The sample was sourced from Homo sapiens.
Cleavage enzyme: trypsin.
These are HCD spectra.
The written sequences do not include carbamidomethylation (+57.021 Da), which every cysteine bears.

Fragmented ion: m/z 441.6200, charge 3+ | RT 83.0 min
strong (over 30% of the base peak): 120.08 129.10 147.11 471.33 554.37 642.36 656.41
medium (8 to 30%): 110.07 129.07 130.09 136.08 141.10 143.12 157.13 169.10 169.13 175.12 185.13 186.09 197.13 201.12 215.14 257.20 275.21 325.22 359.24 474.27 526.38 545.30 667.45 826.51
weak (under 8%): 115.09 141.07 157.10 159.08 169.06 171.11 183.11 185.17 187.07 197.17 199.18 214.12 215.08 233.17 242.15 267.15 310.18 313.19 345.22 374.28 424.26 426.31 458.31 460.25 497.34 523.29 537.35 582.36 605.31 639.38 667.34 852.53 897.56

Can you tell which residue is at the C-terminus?
Lysine (K).

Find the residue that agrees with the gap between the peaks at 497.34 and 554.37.
Spacing 57.03 -> glycine (G), residue mass 57.02.

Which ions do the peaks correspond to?
y1 +K 147.11
y2 +K 275.21
y3 +V 374.28
y4 +P 471.33
y6 +GQ 656.41
y8 +GI 826.51
y9 +A 897.56
b4 426.31
b5 +A 497.34
b6 +G 554.37
b7 +I 667.45
b9 +GQ 852.53
y1-18 129.10
y1-17 130.09
y2-18 257.20
y5-17 582.36
y6-17 639.38
b6-17 537.35
b7-18(2+) 325.22
a6 526.38
internal LAG 242.15
internal ALAG 313.19

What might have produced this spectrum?
* KLALAGIGQPVKK, 0.90